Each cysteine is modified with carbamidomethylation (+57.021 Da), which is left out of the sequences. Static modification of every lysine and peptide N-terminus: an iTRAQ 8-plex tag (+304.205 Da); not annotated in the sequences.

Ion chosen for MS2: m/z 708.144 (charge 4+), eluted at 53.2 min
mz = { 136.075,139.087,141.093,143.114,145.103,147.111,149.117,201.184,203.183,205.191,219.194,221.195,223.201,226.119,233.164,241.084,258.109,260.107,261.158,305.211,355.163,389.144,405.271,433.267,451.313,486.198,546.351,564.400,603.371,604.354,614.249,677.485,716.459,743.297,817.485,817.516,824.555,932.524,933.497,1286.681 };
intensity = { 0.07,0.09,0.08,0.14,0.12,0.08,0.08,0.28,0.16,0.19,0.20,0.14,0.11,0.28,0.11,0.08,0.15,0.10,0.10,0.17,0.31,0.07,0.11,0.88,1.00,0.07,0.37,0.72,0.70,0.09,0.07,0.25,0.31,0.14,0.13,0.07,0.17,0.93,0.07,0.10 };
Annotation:
226.119 → internal PQ
233.164 → internal LF-CO
258.109 → internal QE
260.107 → internal MQ
261.158 → internal LF
305.211 → cleaved tag
389.144 → internal QEM
405.271 → a1+
433.267 → b1+
451.313 → y1+
486.198 → internal PQEM
546.351 → b2+
564.400 → y2+
603.371 → b3+
677.485 → y3+
716.459 → b4+
743.297 → internal PQEMQE
817.516 → b5+
824.555 → y4+
932.524 → b6+
1286.681 → b9+
Leading candidate: QIGITDPQEMQEFALFLIK
Probability correct: 99%
Mods: only the fixed ones | Formula: C116[13C]14H209N29[15N]2O36S | Explained intensity: 73% | Backbone bonds with an ion: 11 of 18 | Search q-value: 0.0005 | From protein: Myosin XVB (TRAF3IP3, A0ABI8AM59)

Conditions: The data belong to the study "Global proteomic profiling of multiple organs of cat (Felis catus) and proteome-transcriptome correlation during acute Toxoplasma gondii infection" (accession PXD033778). The specimen is from Felis catus. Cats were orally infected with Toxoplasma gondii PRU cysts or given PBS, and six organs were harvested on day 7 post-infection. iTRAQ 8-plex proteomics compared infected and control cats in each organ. Sample details: time: 7 days post-infection. Digestion of the proteins employed trypsin. Instrument of acquisition: TripleTOF 5600.